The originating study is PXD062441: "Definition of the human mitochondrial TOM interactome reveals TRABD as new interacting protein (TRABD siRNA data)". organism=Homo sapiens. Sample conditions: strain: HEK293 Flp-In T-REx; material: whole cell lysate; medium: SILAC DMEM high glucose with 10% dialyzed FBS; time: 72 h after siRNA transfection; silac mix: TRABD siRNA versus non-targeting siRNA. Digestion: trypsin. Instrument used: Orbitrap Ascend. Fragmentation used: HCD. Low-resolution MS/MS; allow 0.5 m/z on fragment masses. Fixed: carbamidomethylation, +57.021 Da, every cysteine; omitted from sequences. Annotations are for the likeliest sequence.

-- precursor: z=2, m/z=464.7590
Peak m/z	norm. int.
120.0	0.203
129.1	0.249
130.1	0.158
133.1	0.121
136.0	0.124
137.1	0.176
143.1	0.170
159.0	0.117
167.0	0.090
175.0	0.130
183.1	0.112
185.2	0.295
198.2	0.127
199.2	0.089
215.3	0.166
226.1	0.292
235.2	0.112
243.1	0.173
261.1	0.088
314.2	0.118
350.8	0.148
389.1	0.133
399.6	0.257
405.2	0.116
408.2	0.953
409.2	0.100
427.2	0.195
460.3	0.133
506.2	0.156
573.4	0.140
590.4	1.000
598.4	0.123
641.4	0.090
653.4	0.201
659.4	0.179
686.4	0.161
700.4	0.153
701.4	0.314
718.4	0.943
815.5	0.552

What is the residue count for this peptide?
It contains 7 residues.

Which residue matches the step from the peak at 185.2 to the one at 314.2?
The interval measures 129.0 and matches glutamate (E), residue mass 129.0.

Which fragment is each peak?
y1 +R[Label:13C(6)15N(4)] at 185.2, y2 +E at 314.2, y3 +L at 427.2, y4 +Y at 590.4, y5 +Q at 718.4, y6 +P at 815.5, y6^2 at 408.2, y5-H2O at 700.4, b5-NH3 at 598.4, a2 at 183.1, immonium Y at 136.0

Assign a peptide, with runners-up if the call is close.
LPQYLER[Label:13C(6)15N(4)]
ID confidence: firm, 99%